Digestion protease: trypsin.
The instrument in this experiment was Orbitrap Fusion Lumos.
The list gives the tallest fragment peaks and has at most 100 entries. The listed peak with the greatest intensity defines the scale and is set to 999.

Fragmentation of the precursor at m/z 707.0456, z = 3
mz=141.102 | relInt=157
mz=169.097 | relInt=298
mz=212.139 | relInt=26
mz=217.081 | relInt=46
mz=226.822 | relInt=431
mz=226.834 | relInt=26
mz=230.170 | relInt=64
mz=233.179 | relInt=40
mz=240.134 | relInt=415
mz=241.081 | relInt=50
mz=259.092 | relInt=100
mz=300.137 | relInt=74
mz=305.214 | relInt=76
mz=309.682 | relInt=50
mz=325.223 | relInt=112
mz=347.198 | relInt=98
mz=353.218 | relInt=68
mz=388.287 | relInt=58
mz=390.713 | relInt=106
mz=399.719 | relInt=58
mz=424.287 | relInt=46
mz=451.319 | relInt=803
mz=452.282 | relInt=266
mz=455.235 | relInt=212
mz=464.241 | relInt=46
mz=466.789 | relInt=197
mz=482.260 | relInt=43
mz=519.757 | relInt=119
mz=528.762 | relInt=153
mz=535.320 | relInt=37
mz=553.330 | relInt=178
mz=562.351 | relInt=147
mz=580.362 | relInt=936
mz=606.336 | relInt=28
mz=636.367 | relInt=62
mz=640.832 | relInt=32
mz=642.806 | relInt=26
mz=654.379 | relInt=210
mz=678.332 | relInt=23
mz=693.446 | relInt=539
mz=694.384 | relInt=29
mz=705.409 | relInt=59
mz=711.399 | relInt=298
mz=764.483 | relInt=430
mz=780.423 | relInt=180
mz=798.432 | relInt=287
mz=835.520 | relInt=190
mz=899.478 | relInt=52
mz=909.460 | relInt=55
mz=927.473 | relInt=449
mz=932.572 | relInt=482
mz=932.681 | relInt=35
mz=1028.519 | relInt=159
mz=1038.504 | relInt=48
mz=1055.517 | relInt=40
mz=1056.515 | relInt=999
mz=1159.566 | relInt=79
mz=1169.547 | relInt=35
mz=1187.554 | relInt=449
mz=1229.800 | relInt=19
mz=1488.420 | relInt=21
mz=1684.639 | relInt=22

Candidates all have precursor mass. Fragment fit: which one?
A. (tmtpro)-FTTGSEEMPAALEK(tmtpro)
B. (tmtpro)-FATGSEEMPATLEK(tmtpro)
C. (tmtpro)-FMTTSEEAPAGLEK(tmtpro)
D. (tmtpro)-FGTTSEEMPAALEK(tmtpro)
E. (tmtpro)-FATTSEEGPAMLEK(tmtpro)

A - (tmtpro)-FTTGSEEMPAALEK(tmtpro). Count the b and y ions that match: 15 for A, 4 for B, 4 for C, 13 for D and 4 for E.

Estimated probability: 99%
Annotated peaks:
- b7, 1056.515
- y2, 580.362
- y1, 451.319
- y3, 693.446
- y6, 932.572
- b6, 927.473
- b8, 1187.554
- y4, 764.483
- internal PAA, 240.134
- internal PA, 169.097
- b4, 711.399
- b5, 798.432
- b1, 452.282
- b3, 654.379
- y6^2, 466.789
- y5, 835.520
- b5-18, 780.423
- b2, 553.330
- a7, 1028.519
- internal PA-28, 141.102
- y2-18, 562.351
- internal EE, 259.092
- a8, 1159.566
- tag ion, 305.214
- internal MPA, 300.137
- internal PAAL, 353.218
- b3-18, 636.367
- b6-18, 909.460
- a6, 899.478
- internal EE-18, 241.081
- b7-18, 1038.504
- internal SE, 217.081
- a1, 424.287
- internal PAALE, 482.260
- b2-18, 535.320
- b8-18, 1169.547